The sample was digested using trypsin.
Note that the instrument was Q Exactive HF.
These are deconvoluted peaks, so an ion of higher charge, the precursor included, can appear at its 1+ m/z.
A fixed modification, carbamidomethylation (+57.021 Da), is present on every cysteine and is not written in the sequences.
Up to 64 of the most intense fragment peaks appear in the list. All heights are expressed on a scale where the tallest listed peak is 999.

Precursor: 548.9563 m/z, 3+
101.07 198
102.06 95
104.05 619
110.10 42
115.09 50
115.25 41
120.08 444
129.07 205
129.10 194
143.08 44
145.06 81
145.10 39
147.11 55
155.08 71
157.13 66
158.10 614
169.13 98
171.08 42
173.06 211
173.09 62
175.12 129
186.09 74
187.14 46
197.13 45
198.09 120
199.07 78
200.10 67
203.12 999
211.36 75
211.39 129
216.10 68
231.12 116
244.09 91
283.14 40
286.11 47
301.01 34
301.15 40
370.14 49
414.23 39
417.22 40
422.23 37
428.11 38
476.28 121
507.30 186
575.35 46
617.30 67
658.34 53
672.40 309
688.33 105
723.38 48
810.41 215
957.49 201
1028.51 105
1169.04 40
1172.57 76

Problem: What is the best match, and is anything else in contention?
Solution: GAATLAGQSSEPVSTLR (secure)

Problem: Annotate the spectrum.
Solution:
m/z 175.12: y1
m/z 476.28: y4
m/z 575.35: y5
m/z 672.40: y6
m/z 723.38: y14 2+
m/z 129.07: b2
m/z 200.10: b3
m/z 301.15: b4
m/z 414.23: b5
m/z 283.14: b4-H2O
m/z 101.07: a2
m/z 102.06: E immonium

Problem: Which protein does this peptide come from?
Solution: Pyrroline-5-carboxylate reductase (proC, Q0K740), residues 215 to 231.

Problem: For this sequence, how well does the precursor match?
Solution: The calculated m/z is 548.9566, so the error is -0.5 ppm.

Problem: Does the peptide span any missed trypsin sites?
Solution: It has none.